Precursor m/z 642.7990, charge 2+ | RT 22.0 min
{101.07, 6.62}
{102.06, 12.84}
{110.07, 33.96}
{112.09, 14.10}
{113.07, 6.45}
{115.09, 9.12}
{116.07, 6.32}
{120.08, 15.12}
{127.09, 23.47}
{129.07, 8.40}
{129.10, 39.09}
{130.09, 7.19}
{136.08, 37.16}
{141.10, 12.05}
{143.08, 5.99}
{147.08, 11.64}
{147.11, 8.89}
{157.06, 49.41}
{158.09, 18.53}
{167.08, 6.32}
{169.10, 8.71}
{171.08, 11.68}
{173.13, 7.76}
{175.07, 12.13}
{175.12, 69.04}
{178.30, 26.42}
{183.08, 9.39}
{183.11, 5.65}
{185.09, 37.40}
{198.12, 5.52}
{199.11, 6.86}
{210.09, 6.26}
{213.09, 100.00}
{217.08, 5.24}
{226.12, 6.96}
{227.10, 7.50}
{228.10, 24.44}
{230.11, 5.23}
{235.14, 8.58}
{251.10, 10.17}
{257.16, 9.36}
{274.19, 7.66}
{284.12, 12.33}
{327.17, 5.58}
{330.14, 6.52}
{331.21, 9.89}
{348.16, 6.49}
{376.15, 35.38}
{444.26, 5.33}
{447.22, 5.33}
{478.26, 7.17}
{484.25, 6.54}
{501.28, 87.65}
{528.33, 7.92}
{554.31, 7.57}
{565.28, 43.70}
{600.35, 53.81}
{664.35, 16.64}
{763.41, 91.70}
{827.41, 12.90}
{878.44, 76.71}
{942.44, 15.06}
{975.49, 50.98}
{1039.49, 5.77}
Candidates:
#1 SSAPDYVGSM[+15.9949]VR 0.99
Precursor mass error: +1.4 ppm
Explained intensity: 59%
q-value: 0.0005
Species: Scylla paramamosain
Order not shown by the fragments: G8-M10
Peak annotations:
112.09,imm R-NH3
136.08,imm Y
147.08,a2
157.06,b2-H2O
158.09,y1-NH3
175.07,b2
175.12,y1
228.10,b3-H2O
257.16,y2-NH3
274.19,y2
284.12,int APD
376.15,int PDY
444.26,y4-CH4SO
501.28,y5-CH4SO
565.28,y5
600.35,y6-CH4SO
664.35,y6
763.41,y7-CH4SO
827.41,y7
878.44,y8-CH4SO
942.44,y8
975.49,y9-CH4SO
1039.49,y9

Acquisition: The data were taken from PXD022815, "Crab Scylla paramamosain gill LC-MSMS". The sample derives from Scylla paramamosain. The proteins were cleaved with trypsin. Run on Orbitrap Fusion Lumos, fragmented with HCD.